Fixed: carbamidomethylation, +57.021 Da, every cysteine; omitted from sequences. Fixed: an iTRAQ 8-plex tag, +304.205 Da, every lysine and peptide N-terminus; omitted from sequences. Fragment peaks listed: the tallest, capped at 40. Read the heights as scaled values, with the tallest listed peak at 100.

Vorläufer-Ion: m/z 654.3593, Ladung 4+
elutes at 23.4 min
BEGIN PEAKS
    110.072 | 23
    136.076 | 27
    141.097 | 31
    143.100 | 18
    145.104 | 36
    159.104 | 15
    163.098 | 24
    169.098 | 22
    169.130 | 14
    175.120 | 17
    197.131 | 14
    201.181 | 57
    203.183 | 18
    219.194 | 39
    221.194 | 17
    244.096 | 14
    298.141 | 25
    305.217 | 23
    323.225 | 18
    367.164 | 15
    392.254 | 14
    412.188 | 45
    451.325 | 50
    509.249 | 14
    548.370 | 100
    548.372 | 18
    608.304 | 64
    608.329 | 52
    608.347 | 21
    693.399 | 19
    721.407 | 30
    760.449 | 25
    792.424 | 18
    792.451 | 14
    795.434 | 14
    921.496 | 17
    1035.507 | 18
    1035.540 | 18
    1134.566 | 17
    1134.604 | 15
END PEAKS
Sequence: STDIAENVPAENPVIPDPK
P(correct): 0.99
Modified residues: only the fixed ones | Molecular formula: C101[13C]14H188N28[15N]2O38 | Mass error: -1.2 ppm | Intensity explained: 41% | Cleavages seen: 10 of 18 | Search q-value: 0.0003 | Observed mass: 2613.408 Da
Fragment assignments: 548.37 y2; 608.33 b3; 451.33 y1; 412.19 internal PAEN; 721.41 b4; 298.14 internal PAE; 760.45 y4; 305.22 tag ion; 1035.54 b7; 921.50 b6; 1134.60 b8; 792.45 b5; 392.25 b1

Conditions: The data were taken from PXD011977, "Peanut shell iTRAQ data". This sample is of Arachis hypogaea origin. Conditions of this sample: run type: fraction series; material: shell; extract: high-pH reversed-phase peptide fraction; itraq channels: mixed treatment conditions. Proteins were proteolysed with trypsin. The instrument in this experiment was TripleTOF 5600.